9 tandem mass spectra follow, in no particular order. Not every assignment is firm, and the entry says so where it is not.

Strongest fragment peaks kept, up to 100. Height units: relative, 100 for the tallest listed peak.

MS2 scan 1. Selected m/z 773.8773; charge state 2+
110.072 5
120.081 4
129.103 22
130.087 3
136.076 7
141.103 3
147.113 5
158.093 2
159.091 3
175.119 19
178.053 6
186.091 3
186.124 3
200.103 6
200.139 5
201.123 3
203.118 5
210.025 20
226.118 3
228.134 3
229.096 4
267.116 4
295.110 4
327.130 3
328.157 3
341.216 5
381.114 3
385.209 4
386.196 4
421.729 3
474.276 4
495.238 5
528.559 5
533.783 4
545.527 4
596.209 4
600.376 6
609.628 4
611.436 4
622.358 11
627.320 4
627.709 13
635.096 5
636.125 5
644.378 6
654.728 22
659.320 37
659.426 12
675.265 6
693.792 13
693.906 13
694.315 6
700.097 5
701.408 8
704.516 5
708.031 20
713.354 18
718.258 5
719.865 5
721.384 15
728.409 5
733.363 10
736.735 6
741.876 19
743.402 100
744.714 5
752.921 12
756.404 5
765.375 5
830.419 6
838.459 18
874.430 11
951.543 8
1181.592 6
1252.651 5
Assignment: M[Oxidation]FADDLHNLNK[Carbamidomethyl]R, 60%; else M[Oxidation]FADDLH[Carbamidomethyl]NLNKR, 10%
Assignments under the best match: 175.119 -> y1 | 474.276 -> y3 | 701.408 -> y5 | 838.459 -> y6 | 951.543 -> y7 | 533.783 -> y8²⁺ | 1181.592 -> y9 | 1252.651 -> y10 | 295.110 -> b2 | 596.209 -> b5 | 158.093 -> y1-NH3 | 267.116 -> a2 | 741.876 -> p-CH4SO²⁺ | 765.375 -> p-NH3²⁺ | 110.072 -> Imm-H | 120.081 -> Imm-F

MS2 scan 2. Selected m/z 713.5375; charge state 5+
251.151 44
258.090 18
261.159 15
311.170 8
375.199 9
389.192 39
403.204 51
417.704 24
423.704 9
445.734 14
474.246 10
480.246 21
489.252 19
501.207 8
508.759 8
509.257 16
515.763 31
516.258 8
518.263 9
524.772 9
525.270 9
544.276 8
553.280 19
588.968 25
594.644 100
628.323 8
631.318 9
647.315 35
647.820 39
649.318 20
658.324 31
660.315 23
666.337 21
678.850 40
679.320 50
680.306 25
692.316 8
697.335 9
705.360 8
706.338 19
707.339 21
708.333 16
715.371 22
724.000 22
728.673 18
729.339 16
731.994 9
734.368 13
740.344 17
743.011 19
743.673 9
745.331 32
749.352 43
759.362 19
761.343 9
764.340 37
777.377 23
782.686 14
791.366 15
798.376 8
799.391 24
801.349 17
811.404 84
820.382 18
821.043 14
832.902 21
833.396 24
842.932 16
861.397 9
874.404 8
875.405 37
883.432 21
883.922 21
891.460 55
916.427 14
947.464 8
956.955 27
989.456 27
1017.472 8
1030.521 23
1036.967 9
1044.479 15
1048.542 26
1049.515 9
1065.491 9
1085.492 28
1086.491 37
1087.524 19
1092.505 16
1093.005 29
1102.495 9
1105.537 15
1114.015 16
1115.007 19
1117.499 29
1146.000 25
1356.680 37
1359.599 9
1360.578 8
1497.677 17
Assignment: LHNFHQLSAPQPC[Carbamidomethyl]FTFSH[Carbamidomethyl]PNRDPM[Oxidation]IDNNR, 35%
Assignments: 403.204 -> y3 | 631.318 -> y5 | 875.405 -> y7 | 679.320 -> y11²⁺ | 1017.472 -> y16²⁺ | 731.994 -> y17³⁺ | 1146.000 -> y18²⁺ | 764.340 -> y18³⁺ | 251.151 -> b2 | 649.318 -> b5 | 777.377 -> b6 | 389.192 -> b6²⁺ | 445.734 -> b7²⁺ | 489.252 -> b8²⁺ | 1048.542 -> b9 | 524.772 -> b9²⁺ | 1092.505 -> b27³⁺ | 501.207 -> y4-NH3 | 811.404 -> y7-CH4SO | 647.315 -> y11-CH4SO²⁺ | 1114.015 -> y18-CH4SO²⁺ | 759.362 -> b6-H2O | 480.246 -> b8-H2O²⁺ | 1030.521 -> b9-H2O | 515.763 -> b9-H2O²⁺ | 516.258 -> b9-NH3²⁺ | 628.323 -> b11-H2O²⁺ | 525.270 -> b9²⁺ M+1 | 647.820 -> y11-CH4SO²⁺ M+1

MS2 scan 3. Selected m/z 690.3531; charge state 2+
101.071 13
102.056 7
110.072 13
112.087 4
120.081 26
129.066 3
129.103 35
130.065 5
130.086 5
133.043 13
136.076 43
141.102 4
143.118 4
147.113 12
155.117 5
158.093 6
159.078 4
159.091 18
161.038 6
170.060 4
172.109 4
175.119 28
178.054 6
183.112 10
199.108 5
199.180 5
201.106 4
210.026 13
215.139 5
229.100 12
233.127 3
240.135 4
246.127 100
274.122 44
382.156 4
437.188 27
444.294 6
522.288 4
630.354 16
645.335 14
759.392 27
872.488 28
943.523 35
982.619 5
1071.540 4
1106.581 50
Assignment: C[Carbamidomethyl]LYALEE[Carbamidomethyl]GIVR, 70%
Assignments: 175.119 -> y1 | 444.294 -> y4 | 630.354 -> y5 | 759.392 -> y6 | 872.488 -> y7 | 943.523 -> y8 | 1106.581 -> y9 | 274.122 -> b2 | 437.188 -> b3 | 158.093 -> y1-NH3 | 133.043 -> a1 | 246.127 -> a2 | 102.056 -> Imm-E | 112.087 -> Imm-R-NH3 | 136.076 -> Imm-Y

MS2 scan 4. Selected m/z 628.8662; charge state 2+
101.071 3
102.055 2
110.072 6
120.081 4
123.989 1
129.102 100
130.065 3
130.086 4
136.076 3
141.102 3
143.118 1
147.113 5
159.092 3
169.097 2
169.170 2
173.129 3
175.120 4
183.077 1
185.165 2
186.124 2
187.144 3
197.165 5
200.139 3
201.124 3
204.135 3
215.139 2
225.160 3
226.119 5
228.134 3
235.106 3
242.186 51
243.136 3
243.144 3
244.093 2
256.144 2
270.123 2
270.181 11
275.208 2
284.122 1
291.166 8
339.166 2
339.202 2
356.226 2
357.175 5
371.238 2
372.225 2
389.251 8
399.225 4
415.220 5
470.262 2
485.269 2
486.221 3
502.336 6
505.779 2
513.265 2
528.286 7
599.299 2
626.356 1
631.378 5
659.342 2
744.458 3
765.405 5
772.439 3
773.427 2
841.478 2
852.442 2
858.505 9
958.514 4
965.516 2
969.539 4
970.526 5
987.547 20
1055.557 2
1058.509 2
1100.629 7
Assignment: [Carbamidomethyl]-VLENIELNKK, 85%
Molecular formula: C55H97N15O18; Error: +3.4 ppm; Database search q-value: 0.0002; Stretches of unproven order: none
Assignments: 147.113 -> y1 | 275.208 -> y2 | 389.251 -> y3 | 502.336 -> y4 | 631.378 -> y5 | 744.458 -> y6 | 858.505 -> y7 | 987.547 -> y8 | 1100.629 -> y9 | 270.181 -> b2 | 399.225 -> b3 | 513.265 -> b4 | 626.356 -> b5 | 130.086 -> y1-NH3 | 371.238 -> y3-H2O | 372.225 -> y3-NH3 | 841.478 -> y7-NH3 | 969.539 -> y8-H2O | 970.526 -> y8-NH3 | 485.269 -> y8-H2O²⁺ | 129.102 -> a1 | 242.186 -> a2 | 200.139 -> internal NI-CO | 215.139 -> internal LE-CO | 228.134 -> internal NI | 243.136 -> internal LE | 243.144 -> internal NK | 244.093 -> internal EN | 339.166 -> internal LEN-H2O | 357.175 -> internal LEN | 470.262 -> internal LENI | 486.221 -> internal ENIE | 102.055 -> Imm-E

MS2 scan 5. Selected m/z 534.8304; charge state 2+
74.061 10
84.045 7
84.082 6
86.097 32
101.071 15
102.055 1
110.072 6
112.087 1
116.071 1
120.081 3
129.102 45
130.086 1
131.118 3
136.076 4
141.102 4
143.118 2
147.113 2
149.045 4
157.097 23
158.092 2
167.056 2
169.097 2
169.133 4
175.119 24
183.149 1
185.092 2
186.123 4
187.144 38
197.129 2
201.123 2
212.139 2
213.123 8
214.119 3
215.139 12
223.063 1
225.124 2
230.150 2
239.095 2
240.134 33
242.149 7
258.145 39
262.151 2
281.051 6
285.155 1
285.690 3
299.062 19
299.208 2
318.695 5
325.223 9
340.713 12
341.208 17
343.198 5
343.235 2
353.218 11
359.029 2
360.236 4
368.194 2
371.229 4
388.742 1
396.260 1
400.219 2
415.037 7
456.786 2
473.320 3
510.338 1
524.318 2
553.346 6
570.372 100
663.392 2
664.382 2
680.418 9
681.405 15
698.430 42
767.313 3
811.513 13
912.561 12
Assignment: GVTIQPLK[Carbamidomethyl]R, 90%
Molecular formula: C47H85N15O13; Error: +1.0 ppm; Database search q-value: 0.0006; Stretches of unproven order: G1-V2
Assignments: 175.119 -> y1 | 360.236 -> y2 | 473.320 -> y3 | 570.372 -> y4 | 285.690 -> y4²⁺ | 698.430 -> y5 | 811.513 -> y6 | 912.561 -> y7 | 456.786 -> y7²⁺ | 157.097 -> b2 | 258.145 -> b3 | 371.229 -> b4 | 158.092 -> y1-NH3 | 553.346 -> y4-NH3 | 681.405 -> y5-NH3 | 341.208 -> y5-NH3²⁺ | 240.134 -> b3-H2O | 353.218 -> b4-H2O | 129.102 -> a2 | 230.150 -> a3 | 343.235 -> a4 | 187.144 -> internal TI-CO | 197.129 -> internal TI-H2O | 201.123 -> internal VT | 215.139 -> internal TI | 242.149 -> internal IQ | 299.208 -> internal LK[Carbamidomethyl] | 343.198 -> internal TIQ | 396.260 -> internal PLK[Carbamidomethyl] | 524.318 -> internal QPLK[Carbamidomethyl] | 74.061 -> Imm-T | 84.045 -> Imm-Q-NH3 | 86.097 -> Imm-L/I | 101.071 -> Imm-Q | 112.087 -> Imm-R-NH3

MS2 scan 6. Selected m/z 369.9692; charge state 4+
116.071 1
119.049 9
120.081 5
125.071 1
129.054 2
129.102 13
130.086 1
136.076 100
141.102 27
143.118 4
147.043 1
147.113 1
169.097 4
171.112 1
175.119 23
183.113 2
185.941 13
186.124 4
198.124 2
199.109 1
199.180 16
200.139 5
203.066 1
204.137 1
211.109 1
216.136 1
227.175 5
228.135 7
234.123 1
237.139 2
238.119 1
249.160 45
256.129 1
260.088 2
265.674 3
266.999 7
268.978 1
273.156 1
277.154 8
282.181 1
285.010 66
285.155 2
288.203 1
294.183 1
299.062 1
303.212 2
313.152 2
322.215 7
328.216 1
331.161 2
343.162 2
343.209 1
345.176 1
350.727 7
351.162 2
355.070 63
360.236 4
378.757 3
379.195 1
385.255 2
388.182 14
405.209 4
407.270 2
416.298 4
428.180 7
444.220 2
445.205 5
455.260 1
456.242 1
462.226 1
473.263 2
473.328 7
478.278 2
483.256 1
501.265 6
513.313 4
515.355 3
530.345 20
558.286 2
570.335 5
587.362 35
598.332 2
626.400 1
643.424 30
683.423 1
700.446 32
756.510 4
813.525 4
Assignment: KSDGIYIINLK[Carbamidomethyl]R, 75%
Assignments: 175.119 -> y1 | 360.236 -> y2 | 587.362 -> y4 | 294.183 -> y4²⁺ | 700.446 -> y5 | 350.727 -> y5²⁺ | 813.525 -> y6 | 407.270 -> y6²⁺ | 216.136 -> b2 | 331.161 -> b3 | 388.182 -> b4 | 501.265 -> b5 | 343.209 -> y2-NH3 | 570.335 -> y4-NH3 | 683.423 -> y5-NH3 | 198.124 -> b2-H2O | 199.109 -> b2-NH3 | 313.152 -> b3-H2O | 483.256 -> b5-H2O | 260.088 -> internal SDG | 136.076 -> Imm-Y

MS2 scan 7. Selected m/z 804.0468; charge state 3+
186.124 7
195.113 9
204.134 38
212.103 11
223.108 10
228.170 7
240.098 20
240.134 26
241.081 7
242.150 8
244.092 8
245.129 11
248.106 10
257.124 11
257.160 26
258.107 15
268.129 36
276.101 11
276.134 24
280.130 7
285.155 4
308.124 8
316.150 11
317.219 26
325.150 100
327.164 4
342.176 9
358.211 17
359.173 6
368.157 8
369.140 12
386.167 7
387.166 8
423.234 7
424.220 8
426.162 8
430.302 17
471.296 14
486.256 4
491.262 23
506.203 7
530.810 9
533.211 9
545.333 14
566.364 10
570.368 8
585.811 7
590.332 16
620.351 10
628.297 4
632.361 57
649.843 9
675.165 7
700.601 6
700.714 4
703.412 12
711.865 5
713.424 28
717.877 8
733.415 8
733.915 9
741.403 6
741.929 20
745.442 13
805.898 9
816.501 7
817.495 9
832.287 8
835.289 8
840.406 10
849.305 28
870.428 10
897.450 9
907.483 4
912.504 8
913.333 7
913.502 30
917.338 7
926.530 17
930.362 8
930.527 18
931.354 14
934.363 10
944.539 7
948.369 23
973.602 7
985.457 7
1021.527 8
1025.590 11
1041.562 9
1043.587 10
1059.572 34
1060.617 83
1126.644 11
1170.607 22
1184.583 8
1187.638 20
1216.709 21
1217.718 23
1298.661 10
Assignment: TC[Propionamide]QENSDVFQQEQGISDLLGK, 75%
Assignments: 204.134 -> y2 | 317.219 -> y3 | 430.302 -> y4 | 545.333 -> y5 | 632.361 -> y6 | 745.442 -> y7 | 930.527 -> y9 | 1059.572 -> y10 | 1187.638 -> y11 | 276.101 -> b2 | 533.211 -> b4 | 849.305 -> b7 | 948.369 -> b8 | 186.124 -> y2-H2O | 912.504 -> y9-H2O | 913.502 -> y9-NH3 | 1041.562 -> y10-H2O | 1170.607 -> y11-NH3 | 585.811 -> y11-NH3²⁺ | 1298.661 -> y12-NH3 | 649.843 -> y12-NH3²⁺ | 832.287 -> b7-NH3 | 930.362 -> b8-H2O | 931.354 -> b8-NH3 | 248.106 -> a2 | 316.150 -> internal ISD | 368.157 -> internal QQE-H2O | 386.167 -> internal QQE

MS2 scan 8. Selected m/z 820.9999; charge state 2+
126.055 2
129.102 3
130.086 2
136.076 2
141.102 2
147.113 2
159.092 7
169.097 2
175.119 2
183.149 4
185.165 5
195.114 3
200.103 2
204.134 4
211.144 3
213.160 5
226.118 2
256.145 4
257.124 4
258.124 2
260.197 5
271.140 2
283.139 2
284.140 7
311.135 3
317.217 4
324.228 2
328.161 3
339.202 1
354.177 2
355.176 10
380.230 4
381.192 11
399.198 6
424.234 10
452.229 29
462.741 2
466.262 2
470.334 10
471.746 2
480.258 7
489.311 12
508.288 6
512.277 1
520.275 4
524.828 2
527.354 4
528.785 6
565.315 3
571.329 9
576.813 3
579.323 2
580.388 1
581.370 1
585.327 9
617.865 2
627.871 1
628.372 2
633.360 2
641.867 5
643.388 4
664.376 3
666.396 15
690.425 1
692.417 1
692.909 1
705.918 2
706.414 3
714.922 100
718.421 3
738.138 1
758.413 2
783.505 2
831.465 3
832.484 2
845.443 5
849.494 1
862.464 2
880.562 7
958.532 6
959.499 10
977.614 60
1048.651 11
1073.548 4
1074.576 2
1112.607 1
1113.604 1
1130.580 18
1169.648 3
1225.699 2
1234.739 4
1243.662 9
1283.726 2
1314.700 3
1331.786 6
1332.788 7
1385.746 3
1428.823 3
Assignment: IVPPWAPPK[Carbamidomethyl]QPILK, 75%
Assignments: 147.113 -> y1 | 260.197 -> y2 | 470.334 -> y4 | 783.505 -> y6 | 880.562 -> y7 | 977.614 -> y8 | 489.311 -> y8²⁺ | 1048.651 -> y9 | 524.828 -> y9²⁺ | 1234.739 -> y10 | 617.865 -> y10²⁺ | 1331.786 -> y11 | 666.396 -> y11²⁺ | 1428.823 -> y12 | 714.922 -> y12²⁺ | 213.160 -> b2 | 664.376 -> b6 | 129.102 -> y1-H2O | 130.086 -> y1-NH3 | 581.370 -> y5-NH3 | 706.414 -> y12-NH3²⁺ | 185.165 -> a2 | 141.102 -> internal AP-CO | 169.097 -> internal AP | 183.149 -> internal PI-CO | 195.114 -> internal PP | 211.144 -> internal PI | 226.118 -> internal QP | 256.145 -> internal PW-CO | 258.124 -> internal WA | 284.140 -> internal PW | 324.228 -> internal PIL | 339.202 -> internal QPI | 355.176 -> internal PWA | 380.230 -> internal PPK[Carbamidomethyl] | 381.192 -> internal PPW | 452.229 -> internal PPWA | 480.258 -> internal VPPW | 508.288 -> internal PPK[Carbamidomethyl]Q | 718.421 -> internal PPK[Carbamidomethyl]QPI | 159.092 -> Imm-W | 1332.788 -> y11 M+1

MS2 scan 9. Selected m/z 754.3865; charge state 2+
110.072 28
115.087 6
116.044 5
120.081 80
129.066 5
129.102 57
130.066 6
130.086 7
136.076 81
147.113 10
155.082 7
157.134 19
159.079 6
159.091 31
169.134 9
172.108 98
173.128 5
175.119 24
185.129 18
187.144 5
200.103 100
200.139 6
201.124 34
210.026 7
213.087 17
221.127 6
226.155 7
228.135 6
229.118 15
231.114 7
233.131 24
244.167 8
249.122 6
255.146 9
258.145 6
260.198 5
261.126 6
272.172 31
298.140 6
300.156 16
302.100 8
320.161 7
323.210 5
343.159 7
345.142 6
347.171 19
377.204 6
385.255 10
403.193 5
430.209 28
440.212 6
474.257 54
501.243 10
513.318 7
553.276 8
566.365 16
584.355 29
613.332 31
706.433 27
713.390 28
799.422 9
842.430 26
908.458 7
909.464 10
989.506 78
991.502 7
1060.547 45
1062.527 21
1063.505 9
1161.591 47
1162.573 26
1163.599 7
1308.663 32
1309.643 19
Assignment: [Carbamidomethyl]-AAFTAFEEAQLPR, 85%
Molecular formula: C68H102N18O21; Error: +7.8 ppm; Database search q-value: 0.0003; Stretches of unproven order: none
Assignments: 175.119 -> y1 | 272.172 -> y2 | 385.255 -> y3 | 513.318 -> y4 | 584.355 -> y5 | 713.390 -> y6 | 842.430 -> y7 | 989.506 -> y8 | 1060.547 -> y9 | 1161.591 -> y10 | 1308.663 -> y11 | 129.066 -> b1 | 200.103 -> b2 | 347.171 -> b3 | 255.146 -> y2-NH3 | 430.209 -> b4-H2O | 501.243 -> b5-H2O | 172.108 -> a2 | 221.127 -> internal FT-CO | 231.114 -> internal FT-H2O | 249.122 -> internal FT | 320.161 -> internal AFT | 120.081 -> Imm-F

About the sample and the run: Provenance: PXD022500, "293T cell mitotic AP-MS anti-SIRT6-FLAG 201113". The sample was taken from Homo sapiens. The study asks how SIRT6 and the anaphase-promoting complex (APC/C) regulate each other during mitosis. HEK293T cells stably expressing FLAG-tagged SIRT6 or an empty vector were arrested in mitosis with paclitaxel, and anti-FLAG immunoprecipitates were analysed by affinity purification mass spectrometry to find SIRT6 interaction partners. Conditions of this sample: strain: HEK293T; material: cells; treatment: paclitaxel (mitotic arrest); time: mitosis; medium: DMEM with 10% fetal bovine serum; extract: anti-FLAG immunoprecipitation, in-gel digest. Protease used: trypsin. Tandem mass spectra were obtained on Q Exactive HF by means of HCD fragmentation.